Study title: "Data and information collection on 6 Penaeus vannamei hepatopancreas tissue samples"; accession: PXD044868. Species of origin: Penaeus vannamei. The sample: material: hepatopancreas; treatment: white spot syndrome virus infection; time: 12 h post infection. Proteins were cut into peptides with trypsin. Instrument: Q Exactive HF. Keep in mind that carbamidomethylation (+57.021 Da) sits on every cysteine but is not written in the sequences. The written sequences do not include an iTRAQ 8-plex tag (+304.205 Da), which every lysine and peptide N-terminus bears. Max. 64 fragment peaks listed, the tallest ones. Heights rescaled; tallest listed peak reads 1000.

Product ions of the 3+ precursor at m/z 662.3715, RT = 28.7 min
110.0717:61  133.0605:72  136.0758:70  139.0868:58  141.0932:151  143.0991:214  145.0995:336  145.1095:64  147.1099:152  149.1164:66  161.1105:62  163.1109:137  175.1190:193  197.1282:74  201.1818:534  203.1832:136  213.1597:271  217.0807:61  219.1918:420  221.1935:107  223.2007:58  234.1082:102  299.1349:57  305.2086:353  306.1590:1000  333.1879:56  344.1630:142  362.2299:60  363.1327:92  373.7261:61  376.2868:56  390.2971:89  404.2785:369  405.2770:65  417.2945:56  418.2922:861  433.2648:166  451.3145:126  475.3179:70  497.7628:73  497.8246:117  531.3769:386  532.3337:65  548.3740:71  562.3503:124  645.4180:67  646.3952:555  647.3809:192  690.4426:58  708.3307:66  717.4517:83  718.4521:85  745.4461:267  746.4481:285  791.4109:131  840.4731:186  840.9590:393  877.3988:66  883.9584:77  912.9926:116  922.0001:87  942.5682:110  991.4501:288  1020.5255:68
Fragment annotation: 175.1190 -> y1+ +R; 306.1590 -> y2+ +M; 708.3307 -> y6+; 991.4501 -> y9+ +PGE; 791.4109 -> y12++ +TGK; 404.2785 -> b1+ +V; 562.3503 -> b3+ +TG; 497.8246 -> b4++ +K; 840.4731 -> b11++; 376.2868 -> a1+
Top hit: VTGKPGELSSDMR
Est. probability: 99%
Molecular formula: C70[13C]14H145N23[15N]2O27S; Explained intensity: 23%; Backbone bonds with an ion: 6 of 12; Taxon: Penaeus vannamei; Precursor neutral mass: 1984.093 Da; Residues whose order the peaks leave open: T2-G3, P5-E7, L8-D11